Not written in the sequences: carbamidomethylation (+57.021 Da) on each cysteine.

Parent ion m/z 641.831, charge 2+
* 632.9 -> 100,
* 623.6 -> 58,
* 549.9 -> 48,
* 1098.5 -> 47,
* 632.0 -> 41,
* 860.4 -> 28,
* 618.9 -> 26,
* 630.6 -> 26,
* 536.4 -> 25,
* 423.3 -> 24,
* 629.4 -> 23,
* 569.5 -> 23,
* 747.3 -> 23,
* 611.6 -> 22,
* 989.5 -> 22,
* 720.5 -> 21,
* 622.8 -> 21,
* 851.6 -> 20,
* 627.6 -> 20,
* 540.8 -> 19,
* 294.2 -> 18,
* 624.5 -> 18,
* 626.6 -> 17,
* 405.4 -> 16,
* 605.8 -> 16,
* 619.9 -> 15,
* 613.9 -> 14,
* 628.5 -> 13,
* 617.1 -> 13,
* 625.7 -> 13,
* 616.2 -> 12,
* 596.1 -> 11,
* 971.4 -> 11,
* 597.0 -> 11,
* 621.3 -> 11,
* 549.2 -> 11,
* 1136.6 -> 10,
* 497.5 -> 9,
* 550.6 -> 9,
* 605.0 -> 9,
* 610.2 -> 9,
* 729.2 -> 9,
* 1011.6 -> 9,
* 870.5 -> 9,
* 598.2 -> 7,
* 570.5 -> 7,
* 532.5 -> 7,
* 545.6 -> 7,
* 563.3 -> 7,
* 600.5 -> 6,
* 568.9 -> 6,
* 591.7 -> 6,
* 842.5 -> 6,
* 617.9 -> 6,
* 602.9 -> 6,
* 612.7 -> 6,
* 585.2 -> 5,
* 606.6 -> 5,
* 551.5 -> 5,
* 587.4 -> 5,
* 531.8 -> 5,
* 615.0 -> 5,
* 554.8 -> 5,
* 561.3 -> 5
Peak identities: 632.9 = prec-H2O^2+; 549.9 = y9^2+; 1098.5 = y9; 860.4 = b8; 536.4 = y4; 423.3 = y3; 747.3 = b7; 989.5 = b9; 720.5 = y6; 851.6 = y7; 294.2 = y2; 616.2 = b6-H2O; 971.4 = b9-H2O; 1136.6 = b10; 729.2 = b7-H2O; 1011.6 = y8; 563.3 = b5; 842.5 = b8-H2O
Peptide call: ALSCMALLEFK (firm)
Share of listed intensity explained: 42%
Backbone bonds with an ion: 8 of 10
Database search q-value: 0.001
Source protein: Serine/threonine-protein phosphatase T (PPT1, P53043)
Position in protein: 87-97
Protein's organism: Saccharomyces cerevisiae
Neutral mass: 1281.647 Da

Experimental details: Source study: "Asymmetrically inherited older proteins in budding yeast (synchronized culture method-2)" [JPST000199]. The material is from Saccharomyces cerevisiae. The sample: run type: fraction series; material: mother cells; time: one synchronized cell cycle from virgin G1 cells; fraction: 12. The digest was prepared with trypsin. The instrument used was LTQ Orbitrap. Fragments were measured at unit resolution, so match them within 0.5 m/z.